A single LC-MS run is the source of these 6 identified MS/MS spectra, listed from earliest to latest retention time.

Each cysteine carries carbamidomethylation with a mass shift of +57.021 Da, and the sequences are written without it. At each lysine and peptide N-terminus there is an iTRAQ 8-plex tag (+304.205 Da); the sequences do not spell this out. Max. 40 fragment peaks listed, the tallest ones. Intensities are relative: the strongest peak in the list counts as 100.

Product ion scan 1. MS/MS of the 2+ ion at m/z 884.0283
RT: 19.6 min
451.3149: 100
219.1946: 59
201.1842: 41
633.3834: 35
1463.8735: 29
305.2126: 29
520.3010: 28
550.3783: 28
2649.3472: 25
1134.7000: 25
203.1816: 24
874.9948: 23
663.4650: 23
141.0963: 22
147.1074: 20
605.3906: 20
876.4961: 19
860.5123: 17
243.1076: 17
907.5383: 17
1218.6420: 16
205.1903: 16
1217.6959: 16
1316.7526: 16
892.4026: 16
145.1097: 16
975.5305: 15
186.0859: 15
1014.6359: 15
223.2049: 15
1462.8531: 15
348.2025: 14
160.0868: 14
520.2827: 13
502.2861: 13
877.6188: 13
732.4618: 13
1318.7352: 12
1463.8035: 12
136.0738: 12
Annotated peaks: 451.3149 (y1); 550.3783 (y2); 663.4650 (y3); 907.5383 (y5); 520.3010 (b2); 633.3834 (b3); 732.4618 (b4); 860.5123 (b5); 975.5305 (b6); 1316.7526 (b9); 502.2861 (b2-H2O); 605.3906 (a3); 305.2126 (tag ion)
Top hit: SQIVQDELVK
Estimated probability: 99%
Other possibilities: none close

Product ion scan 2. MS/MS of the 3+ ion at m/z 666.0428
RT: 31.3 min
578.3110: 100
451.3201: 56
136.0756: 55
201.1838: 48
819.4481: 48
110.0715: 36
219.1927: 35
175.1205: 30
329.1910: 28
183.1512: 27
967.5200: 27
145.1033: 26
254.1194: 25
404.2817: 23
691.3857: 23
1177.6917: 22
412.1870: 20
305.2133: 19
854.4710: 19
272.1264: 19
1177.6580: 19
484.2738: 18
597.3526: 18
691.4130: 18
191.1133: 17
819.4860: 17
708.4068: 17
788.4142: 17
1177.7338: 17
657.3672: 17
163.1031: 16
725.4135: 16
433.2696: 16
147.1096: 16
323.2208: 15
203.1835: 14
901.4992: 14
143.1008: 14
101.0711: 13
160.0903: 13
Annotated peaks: 175.1205 (y1); 597.3526 (y5); 725.4135 (y6); 967.5200 (y8); 484.2738 (y8++); 1177.6580 (y10); 578.3110 (b3); 691.3857 (b4); 819.4481 (b5); 329.1910 (y3-H2O); 101.0711 (imm Q); 110.0715 (imm H); 305.2133 (tag ion)
Top hit: GTDLQPILEQLHATR
Estimated probability: 99%
Other possibilities: none close

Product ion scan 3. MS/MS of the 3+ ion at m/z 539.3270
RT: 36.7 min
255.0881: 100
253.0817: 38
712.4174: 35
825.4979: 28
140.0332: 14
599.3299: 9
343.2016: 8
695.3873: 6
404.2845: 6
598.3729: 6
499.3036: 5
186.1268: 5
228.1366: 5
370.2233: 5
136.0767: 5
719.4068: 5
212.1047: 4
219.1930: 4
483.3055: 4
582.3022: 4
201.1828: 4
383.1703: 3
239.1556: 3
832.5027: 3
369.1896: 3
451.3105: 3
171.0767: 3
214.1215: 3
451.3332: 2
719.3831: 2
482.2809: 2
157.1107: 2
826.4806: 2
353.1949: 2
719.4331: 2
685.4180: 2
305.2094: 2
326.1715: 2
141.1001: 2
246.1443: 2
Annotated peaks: 451.3105 (y1); 685.4180 (y3); 404.2845 (b1); 719.4068 (b3); 832.5027 (b4); 136.0767 (imm Y)
Top hit: VWEIVYAK
Estimated probability: 90%
Other possibilities: none close

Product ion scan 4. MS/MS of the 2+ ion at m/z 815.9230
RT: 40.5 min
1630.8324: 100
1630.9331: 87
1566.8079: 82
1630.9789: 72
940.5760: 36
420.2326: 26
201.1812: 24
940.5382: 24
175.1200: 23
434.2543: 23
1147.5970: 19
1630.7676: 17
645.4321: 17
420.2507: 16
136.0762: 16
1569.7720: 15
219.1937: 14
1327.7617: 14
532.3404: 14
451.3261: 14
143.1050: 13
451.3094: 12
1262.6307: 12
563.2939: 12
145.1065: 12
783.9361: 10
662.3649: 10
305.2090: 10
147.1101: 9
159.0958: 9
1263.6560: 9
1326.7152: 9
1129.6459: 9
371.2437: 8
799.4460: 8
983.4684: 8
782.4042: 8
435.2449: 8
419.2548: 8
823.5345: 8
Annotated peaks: 175.1200 (y1); 435.2449 (y3); 420.2326 (b1); 782.4042 (b5); 1147.5970 (y10-CH4SO)
Top hit: DFGSALWDM[Oxidation]IR
Estimated probability: 90%
Other possibilities: none close

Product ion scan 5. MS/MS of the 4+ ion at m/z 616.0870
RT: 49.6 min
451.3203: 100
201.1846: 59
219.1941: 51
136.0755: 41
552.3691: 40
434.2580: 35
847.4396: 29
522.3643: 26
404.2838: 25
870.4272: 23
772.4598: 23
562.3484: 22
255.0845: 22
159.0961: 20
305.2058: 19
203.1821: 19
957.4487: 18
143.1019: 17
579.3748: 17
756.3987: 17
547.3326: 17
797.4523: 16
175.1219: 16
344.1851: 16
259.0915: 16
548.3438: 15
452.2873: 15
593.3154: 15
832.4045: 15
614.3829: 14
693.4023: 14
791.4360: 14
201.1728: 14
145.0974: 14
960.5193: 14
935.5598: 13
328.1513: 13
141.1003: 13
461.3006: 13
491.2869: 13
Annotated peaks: 451.3203 (y1); 579.3748 (y2); 935.5598 (y5); 593.3154 (b4); 870.4272 (b6); 957.4487 (b7); 562.3484 (y2-NH3); 136.0755 (imm Y)
Top hit: GGSSYNSLTELIDQLQK
Estimated probability: 90%
Other possibilities: none close

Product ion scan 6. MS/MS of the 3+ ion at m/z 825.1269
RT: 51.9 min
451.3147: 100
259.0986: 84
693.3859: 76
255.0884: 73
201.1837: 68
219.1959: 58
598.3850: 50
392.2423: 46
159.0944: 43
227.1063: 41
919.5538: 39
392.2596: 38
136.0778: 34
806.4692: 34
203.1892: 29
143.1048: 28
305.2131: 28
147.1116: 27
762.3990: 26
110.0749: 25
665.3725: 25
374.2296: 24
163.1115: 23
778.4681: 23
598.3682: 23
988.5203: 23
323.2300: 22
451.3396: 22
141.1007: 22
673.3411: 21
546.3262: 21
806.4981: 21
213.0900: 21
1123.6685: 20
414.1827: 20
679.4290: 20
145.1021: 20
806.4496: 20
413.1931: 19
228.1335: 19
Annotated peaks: 451.3147 (y1); 598.3850 (y2); 392.2423 (b1); 693.3859 (b4); 806.4692 (b5); 919.5538 (b6); 305.2131 (tag ion)
Top hit: SPGFLINETSPEWLFK
Estimated probability: 90%
Other possibilities: none close

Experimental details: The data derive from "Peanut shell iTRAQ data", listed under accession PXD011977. In terms of species, the sample is from Arachis hypogaea. Sample conditions: run type: fraction series; material: shell; extract: high-pH reversed-phase peptide fraction; itraq channels: mixed treatment conditions. Digested with trypsin. Instrument for these spectra: TripleTOF 5600.